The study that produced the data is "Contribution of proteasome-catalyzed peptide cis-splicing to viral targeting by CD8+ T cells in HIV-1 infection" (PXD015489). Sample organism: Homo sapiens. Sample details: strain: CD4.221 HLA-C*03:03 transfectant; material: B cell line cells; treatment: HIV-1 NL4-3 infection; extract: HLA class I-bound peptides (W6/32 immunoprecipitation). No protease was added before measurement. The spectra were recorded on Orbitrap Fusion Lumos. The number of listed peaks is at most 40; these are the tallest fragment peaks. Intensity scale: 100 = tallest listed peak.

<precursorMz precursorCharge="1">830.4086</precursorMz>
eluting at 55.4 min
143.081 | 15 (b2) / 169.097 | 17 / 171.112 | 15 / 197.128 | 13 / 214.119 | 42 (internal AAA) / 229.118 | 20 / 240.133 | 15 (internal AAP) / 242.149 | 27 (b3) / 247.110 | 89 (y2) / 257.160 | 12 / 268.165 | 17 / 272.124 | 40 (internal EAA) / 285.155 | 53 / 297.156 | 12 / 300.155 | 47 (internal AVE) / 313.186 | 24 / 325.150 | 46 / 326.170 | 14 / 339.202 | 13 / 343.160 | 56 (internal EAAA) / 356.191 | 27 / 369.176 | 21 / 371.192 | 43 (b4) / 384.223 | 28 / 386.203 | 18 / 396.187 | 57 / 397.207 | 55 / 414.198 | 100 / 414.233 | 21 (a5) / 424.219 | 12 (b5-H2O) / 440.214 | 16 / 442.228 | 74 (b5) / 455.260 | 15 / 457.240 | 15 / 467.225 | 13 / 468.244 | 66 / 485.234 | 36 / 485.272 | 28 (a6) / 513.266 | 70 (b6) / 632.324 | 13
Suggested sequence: AAVEAAAPM
Estimated confidence: 0.70
Also possible: GLEAAAMAP - 0.25
Measured neutral mass: 829.401 Da